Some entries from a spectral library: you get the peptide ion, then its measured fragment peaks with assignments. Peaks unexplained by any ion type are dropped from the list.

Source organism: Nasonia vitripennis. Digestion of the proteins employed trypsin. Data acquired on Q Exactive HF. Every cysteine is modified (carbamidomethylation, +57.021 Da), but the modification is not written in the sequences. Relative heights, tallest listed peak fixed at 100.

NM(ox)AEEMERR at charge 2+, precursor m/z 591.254
175.119 9 y1
198.086 1 b2-CH4SO
262.085 5 b2
331.219 6 y2
360.674 2 y5(2+)
462.167 1 b4
559.256 100 precursor-CH4SO(2+)
582.253 2 precursor-H2O(2+)
582.749 7 precursor-NH3(2+)
832.353 2 y6-NH3
903.399 4 y7-NH3
Posterior probability: 98%

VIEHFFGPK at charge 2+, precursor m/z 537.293
84.045 1 immonium E-H2O
84.081 9 immonium K-NH3
86.097 78 immonium L/I
102.055 2 immonium E
110.071 11 immonium H
120.081 2 immonium F
129.102 30 y1-H2O
130.086 5 y1-NH3
147.112 11 y1
155.081 1 int(GP)
185.164 100 a2
213.159 32 b2
215.138 9 int(IE-CO)
226.154 2 y2-H2O
243.133 5 int(IE)
244.165 7 y2
249.097 7 int(EH-H2O)
267.109 8 int(EH)
301.186 16 y3
366.694 19 y6(2+)
380.189 1 int(IEH)
396.165 2 int(EHF-H2O)
414.179 6 int(EHF)
422.209 16 y7-H2O(2+)
431.213 9 y7(2+)
448.255 20 y4
479.259 4 b4
487.756 26 y8(2+)
561.247 2 int(EHFF)
595.323 24 y5
598.331 2 a5
626.325 2 b5
732.381 38 y6
773.398 2 b6
830.414 5 b7
843.415 11 y7-H2O
844.405 4 y7-NH3
861.424 72 y7
974.504 8 y8
Posterior probability: 99%

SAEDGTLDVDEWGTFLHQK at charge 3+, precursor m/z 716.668
159.076 100 b2
159.091 44 immonium W
173.092 12 int(AE-CO)
187.107 16 int(DV-CO)
187.144 16 int(TL-CO)
201.088 12 int(AE)
201.123 15 int(LD-CO)
215.102 10 int(DV)
215.139 15 int(TL)
227.065 14 int(ED-H2O)
229.118 25 int(LD)
245.075 22 int(ED)
256.091 13 int(DGT-H2O)
257.161 14 y2-H2O
258.143 19 y2-NH3
274.102 15 int(DGT)
275.172 20 y2
288.117 17 b3
385.134 31 b4-H2O
387.184 12 int(DGTL)
403.147 12 b4
412.229 46 y3
525.317 24 y4
672.385 25 y5
680.333 13 y11(2+)
737.852 26 y12(2+)
773.433 22 y6
794.392 23 y13(2+)
812.443 12 y7-H2O
813.418 11 y7-NH3
830.453 99 y7
844.914 10 y14(2+)
864.426 12 y15-H2O(2+)
873.424 20 y15(2+)
930.940 10 y16(2+)
1016.532 62 y8
1127.563 11 y9-H2O
1145.580 30 y9
1242.576 9 y10-H2O
1243.589 9 y10-NH3
1260.599 71 y10
1359.672 24 y11
1474.700 34 y12
1587.760 10 y13
Posterior probability: 99%

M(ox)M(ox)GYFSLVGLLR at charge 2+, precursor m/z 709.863
120.081 100 immonium F
136.076 32 immonium Y
173.128 8 int(SL-CO)
175.119 34 y1
183.113 14 int(SL-H2O)
201.123 39 int(SL)
207.113 7 int(FS-CO)
217.097 3 int(FS-H2O)
231.078 18 b2-CH4SO
235.108 14 int(FS)
288.100 17 b3-CH4SO
288.203 16 y2
295.077 40 b2
352.099 15 b3
401.286 4 y3
458.308 51 y4
487.167 24 a4
515.161 15 b4
557.377 37 y5
670.461 21 y6
757.494 71 y7
904.562 74 y8
1067.626 23 y9
1124.647 86 y10
Posterior probability: 99%

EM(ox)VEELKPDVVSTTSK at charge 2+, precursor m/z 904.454
129.102 17 y1-H2O
130.086 2 y1-NH3
147.113 7 y1
213.087 7 b2-CH4SO
216.133 2 y2-H2O
229.118 6 int(VE)
234.144 17 y2
242.186 2 int(LK)
243.135 1 int(EL)
277.085 22 b2
312.155 6 b3-CH4SO
335.191 11 y3
358.145 15 b3-H2O
372.176 5 int(EEL)
376.153 11 b3
411.222 1 int(PDVV)
436.239 6 y4
441.195 2 b4-CH4SO
471.244 2 int(VEEL)
487.185 10 b4-H2O
505.193 8 b4
523.272 20 y5
570.237 5 b5-CH4SO
606.241 1 a5
616.224 9 b5-H2O
622.342 8 y6
634.240 10 b5
652.358 2 y12(2+)
683.326 10 b6-CH4SO
716.880 6 y13(2+)
721.410 9 y7
747.317 11 b6
766.413 11 y14(2+)
836.437 2 y8
839.931 5 y15(2+)
872.453 97 precursor-CH4SO(2+)
895.448 42 precursor-H2O(2+)
915.473 5 y9-H2O
933.488 100 y9
1043.562 1 y10-H2O
1061.582 38 y10
1087.500 2 b9
1174.669 23 y11
1186.569 2 b10
1303.708 15 y12
1432.758 13 y13
1531.807 9 y14
Posterior probability: 99%

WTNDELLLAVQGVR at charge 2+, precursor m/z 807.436
159.091 70 immonium W
175.119 61 y1
260.140 14 a2
288.134 24 b2
331.208 19 y3
359.118 13 int(NDE)
459.268 30 y4
460.168 10 int(TNDE)
500.173 15 b4-NH3
558.337 32 y5
629.221 13 b5-NH3
629.371 85 y6
742.310 11 b6-NH3
742.455 100 y7
855.399 11 b7-NH3
855.548 76 y8
985.499 40 b8
1097.677 26 y10
1212.701 22 y11
1326.739 52 y12
1427.785 19 y13
Posterior probability: 99%